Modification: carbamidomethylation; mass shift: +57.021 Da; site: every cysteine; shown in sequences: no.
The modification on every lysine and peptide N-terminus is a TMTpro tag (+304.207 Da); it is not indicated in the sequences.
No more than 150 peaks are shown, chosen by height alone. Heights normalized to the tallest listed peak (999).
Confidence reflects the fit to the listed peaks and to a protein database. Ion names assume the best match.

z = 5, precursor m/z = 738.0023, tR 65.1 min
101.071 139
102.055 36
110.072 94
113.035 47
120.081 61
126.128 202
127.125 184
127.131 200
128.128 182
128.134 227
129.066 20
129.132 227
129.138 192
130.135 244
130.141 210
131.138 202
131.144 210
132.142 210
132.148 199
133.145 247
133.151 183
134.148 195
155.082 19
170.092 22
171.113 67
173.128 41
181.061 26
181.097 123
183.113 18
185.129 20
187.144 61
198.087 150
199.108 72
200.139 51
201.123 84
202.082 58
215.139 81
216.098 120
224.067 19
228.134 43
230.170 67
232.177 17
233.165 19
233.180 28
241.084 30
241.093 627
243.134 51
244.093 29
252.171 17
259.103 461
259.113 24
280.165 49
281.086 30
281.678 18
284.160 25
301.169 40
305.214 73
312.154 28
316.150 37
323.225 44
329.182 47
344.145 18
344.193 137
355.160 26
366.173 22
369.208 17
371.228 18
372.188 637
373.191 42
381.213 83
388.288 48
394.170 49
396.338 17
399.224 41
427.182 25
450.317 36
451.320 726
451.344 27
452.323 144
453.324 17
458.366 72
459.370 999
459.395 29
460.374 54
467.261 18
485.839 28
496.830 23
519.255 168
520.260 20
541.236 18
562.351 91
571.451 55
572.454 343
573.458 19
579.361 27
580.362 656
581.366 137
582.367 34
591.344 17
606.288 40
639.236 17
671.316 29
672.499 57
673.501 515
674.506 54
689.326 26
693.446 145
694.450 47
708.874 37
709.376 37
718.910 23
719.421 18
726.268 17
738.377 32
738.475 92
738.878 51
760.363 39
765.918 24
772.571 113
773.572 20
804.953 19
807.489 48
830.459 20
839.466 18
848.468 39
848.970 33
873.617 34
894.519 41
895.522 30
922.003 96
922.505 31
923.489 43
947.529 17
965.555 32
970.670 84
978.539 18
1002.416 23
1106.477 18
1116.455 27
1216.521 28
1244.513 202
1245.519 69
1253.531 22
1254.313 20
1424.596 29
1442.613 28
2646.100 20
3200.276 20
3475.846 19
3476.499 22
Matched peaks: {"451.320": "y1", "580.362": "y2", "133.145": "tag reporter", "130.135": "tag reporter", "128.134": "tag reporter", "129.132": "tag reporter", "131.144": "tag reporter", "132.142": "tag reporter", "130.141": "tag reporter", "126.128": "tag reporter", "131.138": "tag reporter", "127.131": "tag reporter", "132.148": "tag reporter", "134.148": "tag reporter", "129.138": "tag reporter", "127.125": "tag reporter", "133.151": "tag reporter", "128.128": "tag reporter", "693.446": "y3", "452.323": "y1 13C", "101.071": "immonium Q", "581.366": "y2 13C", "110.072": "immonium H", "562.351": "y2-H2O", "305.214": "cleaved tag", "807.489": "y4", "694.450": "y3 13C", "894.519": "y5", "708.874": "b9^2+", "709.376": "b9^2+ 13C", "102.055": "immonium E", "582.367": "y2 13C2", "965.555": "y6", "895.522": "y5 13C", "281.678": "y2-H2O^2+", "453.324": "y1 13C2"}
Peptide: NRLQQELDDLTVDLDHQRQVASNLEK
How sure: 0.90
Modifications: only the fixed ones
Formula: C144[13C]14H263N43[15N]4O53
Precursor error: +1.9 ppm
Cleavages seen: 7 of 25
Observed mass: 3684.975 Da
Order not fixed by the main ion series: N1-D9, L10-V20

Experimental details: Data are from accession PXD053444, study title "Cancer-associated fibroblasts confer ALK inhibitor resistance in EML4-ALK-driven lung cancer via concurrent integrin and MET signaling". The sample was sourced from Homo sapiens. The study asks how cancer-associated fibroblasts make EML4-ALK-driven non-small cell lung cancer cells resistant to ALK kinase inhibitors. Cell-type-specific labelling with amino acid precursors (CTAP) was combined with TMTpro 16-plex expression proteomics to compare cancer cells in monoculture and in coculture with fibroblasts, treated with vehicle (DMSO) or an ALK inhibitor, with 4 replicates each. All runs here are high-pH fractions of one multiplexed pool. Sample details: run type: fraction series; extract: whole proteome (no phospho-enrichment); tmt channels: vehicle (DMSO) or ALK inhibitor (AL1), monoculture or coculture with fibroblasts, 4 replicates each; fraction: 11. Digestion was done with trypsin. Mass spectrometer Q Exactive, fragmentation HCD.